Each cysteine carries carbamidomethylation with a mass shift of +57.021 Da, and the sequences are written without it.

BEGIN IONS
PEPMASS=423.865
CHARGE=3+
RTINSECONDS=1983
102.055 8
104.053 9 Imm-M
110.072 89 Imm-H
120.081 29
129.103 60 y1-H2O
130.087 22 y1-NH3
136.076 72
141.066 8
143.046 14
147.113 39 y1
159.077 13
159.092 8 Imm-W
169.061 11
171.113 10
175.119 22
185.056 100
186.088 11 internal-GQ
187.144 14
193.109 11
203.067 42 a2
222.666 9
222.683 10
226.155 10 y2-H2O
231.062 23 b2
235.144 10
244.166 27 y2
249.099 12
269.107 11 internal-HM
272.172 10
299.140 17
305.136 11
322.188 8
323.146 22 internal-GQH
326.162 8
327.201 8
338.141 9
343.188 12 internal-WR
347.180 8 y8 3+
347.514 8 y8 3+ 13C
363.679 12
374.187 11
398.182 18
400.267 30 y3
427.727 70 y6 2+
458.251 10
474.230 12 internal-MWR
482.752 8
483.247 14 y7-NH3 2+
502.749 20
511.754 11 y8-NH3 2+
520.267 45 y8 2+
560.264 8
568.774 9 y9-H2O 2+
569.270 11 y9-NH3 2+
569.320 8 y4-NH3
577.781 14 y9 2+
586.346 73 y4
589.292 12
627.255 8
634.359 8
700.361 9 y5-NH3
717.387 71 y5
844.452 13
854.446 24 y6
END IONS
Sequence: DDGQHMWRPK
Estimated probability: 0.99
Mods: none; Calculated monoisotopic mass: 1268.5720 Da; Explained intensity: 59%; Bonds covered: 8 of 9; Protein's organism: Homo sapiens; Precursor neutral mass: 1268.573 Da; Stretches of unproven order: G3-Q4

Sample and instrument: Taxon: Homo sapiens. The sample: material: bladder tissue; method: LC-MS/MS, Q Exactive HF. Enzyme used for proteolysis: trypsin. The spectra were recorded with HCD fragmentation.